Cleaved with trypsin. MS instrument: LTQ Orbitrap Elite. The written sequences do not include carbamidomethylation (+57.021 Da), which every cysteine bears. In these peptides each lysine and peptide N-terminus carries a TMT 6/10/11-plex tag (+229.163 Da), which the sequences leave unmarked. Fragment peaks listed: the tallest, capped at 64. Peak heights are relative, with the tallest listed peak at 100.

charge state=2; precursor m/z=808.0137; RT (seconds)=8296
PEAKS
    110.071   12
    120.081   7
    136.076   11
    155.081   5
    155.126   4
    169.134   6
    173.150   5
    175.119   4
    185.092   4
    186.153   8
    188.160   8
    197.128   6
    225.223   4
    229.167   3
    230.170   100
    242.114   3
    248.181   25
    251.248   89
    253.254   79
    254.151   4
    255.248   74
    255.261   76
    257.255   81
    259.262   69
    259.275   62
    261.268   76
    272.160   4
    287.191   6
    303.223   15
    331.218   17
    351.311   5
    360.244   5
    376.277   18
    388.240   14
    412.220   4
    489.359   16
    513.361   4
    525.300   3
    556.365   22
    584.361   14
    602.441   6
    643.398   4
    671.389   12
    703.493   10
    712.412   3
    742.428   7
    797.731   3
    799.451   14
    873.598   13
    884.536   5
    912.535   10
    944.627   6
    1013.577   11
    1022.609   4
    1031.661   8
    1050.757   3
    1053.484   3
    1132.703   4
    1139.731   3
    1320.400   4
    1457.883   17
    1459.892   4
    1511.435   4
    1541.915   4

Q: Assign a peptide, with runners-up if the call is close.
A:
1. TGPVSAGLTLLK [high]

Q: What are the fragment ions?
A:
| m/z | ion |
|---|---|
| 230.17 | tag ion |
| 303.22 | a1 |
| 331.22 | b1 |
| 360.24 | a2 |
| 376.28 | y1 |
| 388.24 | b2 |
| 489.36 | y2 |
| 556.37 | a4 |
| 584.36 | b4 |
| 602.44 | y3 |
| 643.40 | a5 |
| 671.39 | b5 |
| 703.49 | y4 |
| 742.43 | b6 |
| 799.45 | b7 |
| 873.60 | y6 |
| 884.54 | a8 |
| 912.54 | b8 |
| 944.63 | y7 |
| 1013.58 | b9 |
| 1031.66 | y8 |

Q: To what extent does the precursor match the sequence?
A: The theoretical m/z is 808.0134, which gives an error of +0.4 ppm.

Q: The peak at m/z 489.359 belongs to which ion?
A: The annotation at m/z 489.359 is y2, which stands for the last 2 residues (LK), charge 1+.